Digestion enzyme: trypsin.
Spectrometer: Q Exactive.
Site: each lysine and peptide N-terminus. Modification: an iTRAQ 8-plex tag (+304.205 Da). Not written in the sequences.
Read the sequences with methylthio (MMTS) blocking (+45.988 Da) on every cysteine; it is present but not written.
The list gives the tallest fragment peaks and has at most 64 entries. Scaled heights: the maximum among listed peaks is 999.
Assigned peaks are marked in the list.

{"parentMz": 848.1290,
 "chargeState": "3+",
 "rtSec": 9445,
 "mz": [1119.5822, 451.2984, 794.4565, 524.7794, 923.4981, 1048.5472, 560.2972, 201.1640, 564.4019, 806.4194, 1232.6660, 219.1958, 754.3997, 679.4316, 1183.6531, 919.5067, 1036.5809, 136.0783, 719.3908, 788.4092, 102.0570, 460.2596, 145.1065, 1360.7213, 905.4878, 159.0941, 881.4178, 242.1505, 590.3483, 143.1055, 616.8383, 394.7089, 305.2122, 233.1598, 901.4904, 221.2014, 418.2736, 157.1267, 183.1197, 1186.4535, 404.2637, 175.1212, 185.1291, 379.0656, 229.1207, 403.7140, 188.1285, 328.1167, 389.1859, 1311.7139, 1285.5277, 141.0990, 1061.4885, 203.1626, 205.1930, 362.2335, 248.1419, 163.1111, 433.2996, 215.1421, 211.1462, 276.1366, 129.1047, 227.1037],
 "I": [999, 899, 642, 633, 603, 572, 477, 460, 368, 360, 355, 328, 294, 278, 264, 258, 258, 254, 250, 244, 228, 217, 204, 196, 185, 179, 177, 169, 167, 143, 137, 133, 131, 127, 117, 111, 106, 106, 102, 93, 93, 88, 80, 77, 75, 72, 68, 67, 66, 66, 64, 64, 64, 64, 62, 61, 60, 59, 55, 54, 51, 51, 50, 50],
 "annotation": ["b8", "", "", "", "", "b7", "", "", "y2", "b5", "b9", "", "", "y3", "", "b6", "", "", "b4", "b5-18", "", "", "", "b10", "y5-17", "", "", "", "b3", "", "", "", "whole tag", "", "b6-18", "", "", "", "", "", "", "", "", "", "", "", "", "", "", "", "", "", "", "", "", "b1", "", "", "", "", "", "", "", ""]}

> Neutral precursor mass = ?
Take the m/z, subtract 1.00728, multiply what remains by 3, and you get 2541.365 Da.

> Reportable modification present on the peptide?
No reportable modification.

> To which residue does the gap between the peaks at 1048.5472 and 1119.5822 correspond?
The gap amounts to 71.0350; the matching residue is alanine (A) at residue mass 71.0371.

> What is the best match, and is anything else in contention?
GVEESLEALQFLENDLK
Est. probability: 99%
Next best: n/a